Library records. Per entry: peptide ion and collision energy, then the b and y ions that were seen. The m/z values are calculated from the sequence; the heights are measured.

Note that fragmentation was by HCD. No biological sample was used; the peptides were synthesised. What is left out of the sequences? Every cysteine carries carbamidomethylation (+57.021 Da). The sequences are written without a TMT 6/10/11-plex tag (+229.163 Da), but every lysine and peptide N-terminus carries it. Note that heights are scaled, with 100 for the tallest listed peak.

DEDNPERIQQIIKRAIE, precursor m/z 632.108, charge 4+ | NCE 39
589.267 100 <b3>
646.388 80 <y14+++>
703.310 35 <b4>
345.197 19 <b1>
720.959 18 <y10++>
474.240 16 <b2>
727.857 16 <b10++>
533.009 12 <y11+++>
663.828 12 <b9++>
608.374 10 <y13+++>
680.049 9 <b13+++>
536.358 8 <y7++>
727.745 8 <y16+++>
543.257 7 <b7++>
148.060 6 <y1>
684.730 6 <y15+++>
488.283 5 <y4>
479.816 4 <y6++>
929.405 4 <b6>
261.145 3 <y2>
732.083 3 <b14+++>
423.274 2 <y5++>
840.941 2 <b12++>
845.541 1 <y5>
958.625 1 <y6>

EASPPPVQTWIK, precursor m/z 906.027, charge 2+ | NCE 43
517.282 100 <b3>
359.213 97 <b1>
376.276 87 <y1>
430.250 80 <b2>
489.360 41 <y2>
675.439 30 <y3>
776.487 25 <y4>
599.363 21 <y8++>
1197.719 16 <y8>
904.545 14 <y5>
1100.667 14 <y7>
614.335 11 <b4>
907.509 9 <b7>
1294.772 7 <y9>
647.890 4 <y9++>
808.440 3 <b6>

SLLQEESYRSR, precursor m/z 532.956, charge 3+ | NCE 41
430.286 100 <b2>
543.370 66 <b3>
317.202 32 <b1>
334.677 31 <y5++>
175.119 28 <y1>
671.429 27 <b4>
262.151 18 <y2>
399.199 18 <y6++>
800.472 12 <b5>
668.347 11 <y5>
584.291 10 <y9++>
711.875 7 <b10++>
527.749 5 <y8++>
640.833 5 <y10++>
926.433 5 <y7>
929.514 5 <b6>
1054.491 5 <y8>
291.161 4 <y4++>
797.390 4 <y6>
418.252 3 <y3>
463.720 3 <y7++>
581.315 3 <y4>
1167.575 2 <y9>
209.630 1 <y3++>

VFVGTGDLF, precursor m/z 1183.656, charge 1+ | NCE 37
476.307 100 <b2>
329.239 85 <b1>
575.375 31 <b3>
905.493 27 <b7>
632.397 21 <b4>
733.445 6 <b5>
790.466 4 <b6>
1018.577 2 <b8>
279.170 1 <y2>

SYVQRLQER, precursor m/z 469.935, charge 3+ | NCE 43
480.266 100 <b2>
175.119 85 <y1>
317.202 61 <b1>
545.304 33 <y4>
579.334 31 <b3>
432.250 18 <b5++>
432.220 17 <y3>
546.301 14 <y8++>
304.162 13 <y2>
552.822 9 <b7++>
617.343 8 <b8++>
707.393 8 <b4>
464.770 7 <y7++>
488.793 4 <b6++>
351.206 3 <y5++>
829.464 2 <y6>

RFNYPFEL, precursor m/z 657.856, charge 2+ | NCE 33
592.309 100 <b7++>
454.253 43 <b5++>
527.787 38 <b6++>
405.727 16 <b4++>
505.266 16 <y4>
810.446 16 <b4>
647.383 9 <b3>
1054.567 7 <b6>
132.102 6 <y1>
386.271 5 <b1>
668.329 4 <y5>
261.145 3 <y2>
1183.610 3 <b7>
408.213 2 <y3>
533.340 1 <b2>

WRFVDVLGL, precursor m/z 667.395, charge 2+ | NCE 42
467.261 100 <b5++>
933.514 18 <b5>
189.123 9 <y2>
516.795 8 <b6++>
132.102 7 <y1>
516.303 5 <y5>
409.747 3 <b4++>
416.250 3 <b1>
573.337 3 <b7++>
1032.583 3 <b6>
572.351 2 <b2>
601.848 1 <b8++>
818.487 1 <b4>

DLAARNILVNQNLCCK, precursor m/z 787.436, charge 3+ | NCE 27
696.337 100 <y3>
776.444 93 <b12++>
536.306 59 <y2>
809.421 49 <y4>
923.464 47 <y5>
345.197 46 <b1>
548.837 44 <b8++>
719.422 44 <b11++>
376.276 42 <y1>
655.393 40 <b10++>
1165.566 35 <y7>
1008.556 33 <y15++>
598.372 32 <b9++>
492.295 26 <b7++>
435.753 25 <b6++>
832.986 24 <b13++>
1195.736 22 <b9>
529.318 20 <b3>
600.355 18 <b4>
1096.668 18 <b8>
378.732 17 <b5++>
1051.523 17 <y6>
1264.634 17 <y8>
1309.779 17 <b10>
458.281 13 <b2>
952.014 13 <y14++>
348.672 10 <y3++>
983.584 10 <b7>
913.001 9 <b14++>
1551.880 8 <b12>
1377.718 7 <y9>
1437.838 7 <b11>
756.457 6 <b5>
870.500 6 <b6>
405.214 5 <y4++>
916.495 4 <y13++>
1490.802 4 <y10>
1604.845 4 <y11>
1664.964 4 <b13>
583.286 2 <y7++>